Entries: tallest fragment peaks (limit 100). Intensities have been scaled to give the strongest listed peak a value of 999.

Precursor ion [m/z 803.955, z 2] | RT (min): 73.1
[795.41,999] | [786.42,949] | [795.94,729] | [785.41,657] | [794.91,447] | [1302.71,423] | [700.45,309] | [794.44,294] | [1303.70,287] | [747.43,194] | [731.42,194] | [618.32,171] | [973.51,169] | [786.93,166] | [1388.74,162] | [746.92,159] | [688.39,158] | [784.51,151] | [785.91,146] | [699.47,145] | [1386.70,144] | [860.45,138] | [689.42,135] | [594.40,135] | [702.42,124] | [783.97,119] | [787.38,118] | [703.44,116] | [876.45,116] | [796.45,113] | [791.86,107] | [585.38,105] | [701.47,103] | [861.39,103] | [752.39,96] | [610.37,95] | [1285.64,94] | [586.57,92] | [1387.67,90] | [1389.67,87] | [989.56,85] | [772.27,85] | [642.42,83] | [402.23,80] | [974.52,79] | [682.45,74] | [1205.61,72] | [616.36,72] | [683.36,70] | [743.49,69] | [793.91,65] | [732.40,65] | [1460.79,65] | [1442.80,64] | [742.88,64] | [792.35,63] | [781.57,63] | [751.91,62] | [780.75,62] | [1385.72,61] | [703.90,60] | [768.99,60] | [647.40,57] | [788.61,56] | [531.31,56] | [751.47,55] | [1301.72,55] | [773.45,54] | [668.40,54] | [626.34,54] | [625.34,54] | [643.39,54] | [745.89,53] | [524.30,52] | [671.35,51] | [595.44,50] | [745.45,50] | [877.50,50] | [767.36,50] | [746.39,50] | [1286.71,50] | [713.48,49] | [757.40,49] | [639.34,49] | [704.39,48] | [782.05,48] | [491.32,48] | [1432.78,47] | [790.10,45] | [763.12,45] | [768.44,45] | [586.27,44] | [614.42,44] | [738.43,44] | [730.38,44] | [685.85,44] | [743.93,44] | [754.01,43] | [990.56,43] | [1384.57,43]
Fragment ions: {"y3": 402.23, "y4": 531.31, "b3-H2O": 616.36, "y5": 618.32, "y6-H2O": 713.48, "b4-NH3": 730.38, "y6": 731.42, "y6 13C": 732.40, "y10++": 746.92, "b4": 747.43, "precursor-H2O++": 795.41, "precursor-NH3++": 795.94, "y7": 860.45, "b5": 876.45, "b5 13C": 877.50, "y8": 973.51, "y8 13C": 974.52, "b6": 989.56, "b6 13C": 990.56, "b8": 1205.61, "b9-NH3": 1301.72, "b10": 1432.78}
Best match: NSK(itraq8)IEISELNR, 0.99
Mods: an iTRAQ 8-plex tag on K3; Monoisotopic mass: 1605.8993 Da; Matched intensity: 29%; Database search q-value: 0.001; Protein: Keratin, type II cytoskeletal 1 (KRT1, P04264); Protein positions: 393-403; Species: Homo sapiens; Order not fixed by the main ion series: S2-K3, L9-N10

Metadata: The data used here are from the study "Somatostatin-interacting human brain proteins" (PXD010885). The analysed material came from Homo sapiens. Experimental condition: material: brain frontal lobe extract; clinical group: non-dementia postmortem; extract: streptavidin affinity capture eluate with biotinylated somatostatin peptide baits; mixed baits: SST28, SST14, SST14Δ7–10 control. Proteolysis: trypsin. Fragmentation was carried out by CID, with Orbitrap Fusion ETD as the instrument. Expect fragment mass errors of up to 0.5 m/z.